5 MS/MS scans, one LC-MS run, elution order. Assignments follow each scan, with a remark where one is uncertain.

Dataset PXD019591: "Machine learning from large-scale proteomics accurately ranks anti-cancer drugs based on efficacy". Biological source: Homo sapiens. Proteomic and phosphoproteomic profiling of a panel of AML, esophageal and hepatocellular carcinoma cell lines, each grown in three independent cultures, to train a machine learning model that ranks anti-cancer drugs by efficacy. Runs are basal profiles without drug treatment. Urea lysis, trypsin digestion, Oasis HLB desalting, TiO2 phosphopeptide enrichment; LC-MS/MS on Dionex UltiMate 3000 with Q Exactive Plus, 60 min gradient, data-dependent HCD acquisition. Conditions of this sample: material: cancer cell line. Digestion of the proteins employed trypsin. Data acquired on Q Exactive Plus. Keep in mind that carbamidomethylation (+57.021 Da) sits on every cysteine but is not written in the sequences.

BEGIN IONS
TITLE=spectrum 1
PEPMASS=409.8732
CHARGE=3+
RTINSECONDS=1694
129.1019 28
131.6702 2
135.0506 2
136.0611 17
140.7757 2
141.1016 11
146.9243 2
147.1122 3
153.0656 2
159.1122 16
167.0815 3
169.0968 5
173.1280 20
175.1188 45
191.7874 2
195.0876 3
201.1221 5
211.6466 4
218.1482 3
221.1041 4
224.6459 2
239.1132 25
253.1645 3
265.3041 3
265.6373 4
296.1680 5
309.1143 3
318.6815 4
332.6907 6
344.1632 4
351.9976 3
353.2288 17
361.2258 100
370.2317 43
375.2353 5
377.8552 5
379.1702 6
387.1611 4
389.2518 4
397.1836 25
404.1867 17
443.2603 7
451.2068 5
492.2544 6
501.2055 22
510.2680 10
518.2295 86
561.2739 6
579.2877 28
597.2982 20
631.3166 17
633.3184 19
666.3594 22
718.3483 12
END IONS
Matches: {"HTTGLSLNNDR": 0.99}
PTMs: none; Molecular formula: C49H82N18O19; Explained intensity: 48%; Bond coverage: 7 of 10; Taxon: Homo sapiens; Neutral mass: 1226.598 Da; Termini: one end was not made by the enzyme; Stretches of unproven order: H1-T2, T3-G4, N9-D10
Ion assignments:
| m/z | ion |
|---|---|
| 173.13 | internal LS-CO |
| 175.12 | y_1 |
| 201.12 | internal LS |
| 221.10 | b_2-H2O |
| 239.11 | b_2 |
| 379.17 | b_4-H2O |
| 387.16 | y_3-NH3 |
| 397.18 | b_4 |
| 404.19 | y_3 |
| 492.25 | b_5-H2O |
| 501.21 | y_4-NH3 |
| 510.27 | b_5 |
| 518.23 | y_4 |
| 579.29 | b_6-H2O |
| 597.30 | b_6 |
| 631.32 | y_5 |
| 718.35 | y_6 |

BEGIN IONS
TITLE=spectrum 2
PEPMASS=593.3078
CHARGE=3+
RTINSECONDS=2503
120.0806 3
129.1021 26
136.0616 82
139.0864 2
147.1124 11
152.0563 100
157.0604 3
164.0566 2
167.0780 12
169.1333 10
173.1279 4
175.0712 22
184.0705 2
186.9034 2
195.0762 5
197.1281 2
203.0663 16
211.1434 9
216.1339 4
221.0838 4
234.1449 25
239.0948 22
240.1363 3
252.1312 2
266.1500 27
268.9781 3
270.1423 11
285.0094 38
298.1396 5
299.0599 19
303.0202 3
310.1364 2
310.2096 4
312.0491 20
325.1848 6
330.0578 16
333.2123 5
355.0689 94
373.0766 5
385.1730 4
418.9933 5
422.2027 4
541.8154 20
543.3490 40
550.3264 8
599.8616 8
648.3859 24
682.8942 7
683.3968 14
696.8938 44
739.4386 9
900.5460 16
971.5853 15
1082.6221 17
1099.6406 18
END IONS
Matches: {"N(deam)S(ph)LSPVQATQKPLVSK": 0.75, "NSLS(ph)PVQATQKPLVSK as its M+1 isotope": 0.15}
Taxon: Homo sapiens; Neutral mass: 1776.902 Da
Ion assignments for the first candidate:
| m/z | ion |
|---|---|
| 129.10 | y_1-H2O |
| 147.11 | y_1 |
| 216.13 | y_2-H2O |
| 234.14 | y_2 |
| 298.14 | b_3-H3PO4 |
| 310.21 | internal PLV |
| 325.18 | internal PVQ |
| 333.21 | y_3 |
| 385.17 | b_4-H3PO4 |
| 541.82 | y_10-NH3++ |
| 543.35 | y_5 |
| 550.33 | y_10++ |
| 599.86 | y_11++ |
| 648.39 | y_12++ |
| 682.89 | y_13-H2O++ |
| 739.44 | y_14-H2O++ |
| 900.55 | y_8 |
| 971.59 | y_9 |
| 1082.62 | y_10-NH3 |
| 1099.64 | y_10 |

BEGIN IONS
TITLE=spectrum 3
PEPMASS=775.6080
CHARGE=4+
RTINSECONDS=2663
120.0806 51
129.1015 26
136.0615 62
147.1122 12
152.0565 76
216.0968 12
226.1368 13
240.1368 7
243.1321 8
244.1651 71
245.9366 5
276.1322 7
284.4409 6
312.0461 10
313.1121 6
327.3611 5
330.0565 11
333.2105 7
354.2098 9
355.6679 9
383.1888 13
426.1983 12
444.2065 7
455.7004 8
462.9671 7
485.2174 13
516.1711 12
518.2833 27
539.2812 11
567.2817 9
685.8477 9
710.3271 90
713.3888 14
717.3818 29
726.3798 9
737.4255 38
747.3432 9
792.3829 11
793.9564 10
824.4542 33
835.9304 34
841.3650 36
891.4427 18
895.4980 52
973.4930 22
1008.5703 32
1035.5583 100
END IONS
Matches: {"M(ox)IHSPQMSQFQSLTHQS(ph)PPQQNVQPK": 0.75, "M(ox)IHSPQMSQFQS(ph)LTHQSPPQQNVQPK": 0.10, "M(ox)IHSPQMSQFQSLT(ph)HQSPPQQNVQPK": 0.05}
Taxon: Homo sapiens; Neutral mass: 3098.403 Da
Ion assignments for the first candidate:
| m/z | ion |
|---|---|
| 120.08 | imm. F |
| 129.10 | y_1-H2O |
| 147.11 | y_1 |
| 216.10 | internal SQ |
| 244.17 | y_2 |
| 276.13 | internal QF |
| 354.21 | y_3-H2O |
| 355.67 | b_6++ |
| 455.70 | b_8-H2O++ |
| 485.22 | b_4 |
| 518.28 | y_9++ |
| 710.33 | b_6 |
| 713.39 | y_6 |
| 835.93 | y_15-H3PO4++ |
| 841.37 | b_7 |
| 973.49 | y_17-H3PO4++ |
| 1035.56 | y_9 |

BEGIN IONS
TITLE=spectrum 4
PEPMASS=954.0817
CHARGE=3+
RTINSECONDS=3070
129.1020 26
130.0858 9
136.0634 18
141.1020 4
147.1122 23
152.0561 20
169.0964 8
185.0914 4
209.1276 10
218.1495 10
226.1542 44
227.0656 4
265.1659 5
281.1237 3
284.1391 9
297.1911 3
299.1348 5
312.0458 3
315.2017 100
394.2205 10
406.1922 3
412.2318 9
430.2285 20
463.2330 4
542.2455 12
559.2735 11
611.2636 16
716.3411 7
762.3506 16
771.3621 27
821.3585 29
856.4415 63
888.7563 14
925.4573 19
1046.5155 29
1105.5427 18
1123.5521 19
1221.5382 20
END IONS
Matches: {"KPWT(ph)CFPKPSN(deam)SQPT(ph)SPSLEDPAK": 0.25, "KPWTCFPKPSNS(ph)QPTS(ph)PSLEDPAK as its M+1 isotope": 0.20, "KPWTCFPKPS(ph)NSQPTS(ph)PSLEDPAK as its M+1 isotope": 0.15, "KPWT(ph)CFPKPSNSQPTS(ph)PSLEDPAK as its M+1 isotope": 0.10}
Neutral mass: 2859.223 Da
Ion assignments for the first candidate:
| m/z | ion |
|---|---|
| 129.10 | y_1-H2O |
| 130.09 | y_1-NH3 |
| 141.10 | internal PA-CO |
| 147.11 | y_1 |
| 169.10 | internal PA |
| 185.09 | internal PS |
| 209.13 | b_2-NH3 |
| 218.15 | y_2 |
| 226.15 | b_2 |
| 284.14 | internal PW |
| 297.19 | y_3-H2O |
| 315.20 | y_3 |
| 394.22 | b_3-H2O |
| 412.23 | b_3 |
| 430.23 | y_4 |
| 463.23 | y_9-H2O++ |
| 542.25 | y_5-NH3 |
| 559.27 | y_5 |
| 771.36 | b_13-H3PO4++ |
| 856.44 | y_8 |
| 925.46 | y_9-H2O |
| 1123.55 | y_11-H3PO4 |
| 1221.54 | y_11 |

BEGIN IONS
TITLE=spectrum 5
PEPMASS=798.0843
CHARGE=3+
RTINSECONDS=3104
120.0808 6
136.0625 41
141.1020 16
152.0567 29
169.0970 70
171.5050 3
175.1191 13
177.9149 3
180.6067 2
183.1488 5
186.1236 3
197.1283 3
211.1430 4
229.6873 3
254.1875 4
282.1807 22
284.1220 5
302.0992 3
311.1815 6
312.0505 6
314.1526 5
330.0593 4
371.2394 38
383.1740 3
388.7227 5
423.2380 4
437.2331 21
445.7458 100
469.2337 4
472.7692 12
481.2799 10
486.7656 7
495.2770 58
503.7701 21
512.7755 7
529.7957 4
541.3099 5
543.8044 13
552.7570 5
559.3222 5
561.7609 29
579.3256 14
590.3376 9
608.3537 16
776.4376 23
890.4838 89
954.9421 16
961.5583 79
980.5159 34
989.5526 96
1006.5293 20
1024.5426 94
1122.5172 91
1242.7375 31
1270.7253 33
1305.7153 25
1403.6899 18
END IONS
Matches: {"PGRPLSPANVPALPGET(ph)VTSPVR": 0.55, "PGRPLSPANVPALPGETVTS(ph)PVR": 0.35, "PGRPLSPANVPALPGETVT(ph)SPVR": 0.05}
Taxon: Homo sapiens; Neutral mass: 2391.231 Da
Ion assignments for the first candidate:
| m/z | ion |
|---|---|
| 141.10 | internal PA-CO |
| 169.10 | internal PA |
| 175.12 | y_1 |
| 183.15 | internal PL-CO |
| 186.12 | y_3++ |
| 197.13 | internal VP |
| 211.14 | internal PL |
| 282.18 | internal PAL |
| 284.12 | internal PGE |
| 311.18 | b_3 |
| 371.24 | y_3 |
| 388.72 | b_8++ |
| 437.23 | b_9-NH3++ |
| 445.75 | b_9++ |
| 486.77 | b_10-NH3++ |
| 495.28 | b_10++ |
| 512.78 | y_10-H3PO4++ |
| 541.31 | y_5-H2O |
| 543.80 | b_11++ |
| 552.76 | y_10-H2O++ |
| 559.32 | y_5 |
| 561.76 | y_10++ |
| 579.33 | b_12++ |
| 590.34 | b_6-H2O |
| 608.35 | b_6 |
| 776.44 | b_8 |
| 890.48 | b_9 |
| 961.56 | a_10 |
| 989.55 | b_10 |
| 1024.54 | y_10-H3PO4 |
| 1122.52 | y_10 |
| 1242.74 | a_13 |
| 1270.73 | b_13 |
| 1305.72 | y_13-H3PO4 |
| 1403.69 | y_13 |